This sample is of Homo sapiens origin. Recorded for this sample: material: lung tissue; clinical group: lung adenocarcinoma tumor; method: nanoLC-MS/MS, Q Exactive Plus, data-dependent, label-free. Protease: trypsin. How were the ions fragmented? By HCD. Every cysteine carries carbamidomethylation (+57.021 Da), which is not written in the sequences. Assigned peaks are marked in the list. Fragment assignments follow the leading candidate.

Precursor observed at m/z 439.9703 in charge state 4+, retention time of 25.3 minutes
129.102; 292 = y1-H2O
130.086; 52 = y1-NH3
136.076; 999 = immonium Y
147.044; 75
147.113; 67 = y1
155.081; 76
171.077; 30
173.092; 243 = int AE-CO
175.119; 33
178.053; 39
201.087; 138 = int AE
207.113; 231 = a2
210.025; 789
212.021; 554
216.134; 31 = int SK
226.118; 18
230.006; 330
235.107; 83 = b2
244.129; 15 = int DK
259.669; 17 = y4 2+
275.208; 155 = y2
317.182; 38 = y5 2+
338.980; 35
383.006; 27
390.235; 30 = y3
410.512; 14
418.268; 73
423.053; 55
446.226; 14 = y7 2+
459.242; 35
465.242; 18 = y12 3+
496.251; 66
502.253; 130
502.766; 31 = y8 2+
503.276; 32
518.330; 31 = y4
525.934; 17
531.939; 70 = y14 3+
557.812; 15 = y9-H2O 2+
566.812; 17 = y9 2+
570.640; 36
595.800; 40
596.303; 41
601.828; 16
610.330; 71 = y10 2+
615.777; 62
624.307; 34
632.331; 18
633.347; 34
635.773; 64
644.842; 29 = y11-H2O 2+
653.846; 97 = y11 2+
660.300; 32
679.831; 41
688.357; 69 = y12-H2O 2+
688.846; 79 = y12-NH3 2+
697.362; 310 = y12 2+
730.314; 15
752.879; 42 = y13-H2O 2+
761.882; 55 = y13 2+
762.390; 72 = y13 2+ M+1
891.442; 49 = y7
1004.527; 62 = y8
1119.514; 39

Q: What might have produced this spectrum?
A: YAESSSKLEEDKDKK
Probability correct: 99%

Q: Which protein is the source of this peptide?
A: Ankycorbin (RAI14, Q9P0K7), residues 869 to 883.

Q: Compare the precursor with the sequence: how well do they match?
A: Against the calculated m/z of 439.9704, the error is -0.3 ppm.

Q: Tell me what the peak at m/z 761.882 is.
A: The peak at m/z 761.882 is y13 2+: the last 13 residues (ESSSKLEEDKDKK), charge 2+.

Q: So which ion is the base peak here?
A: Assignment for m/z 136.076: immonium Y, i.e. the immonium ion of tyrosine.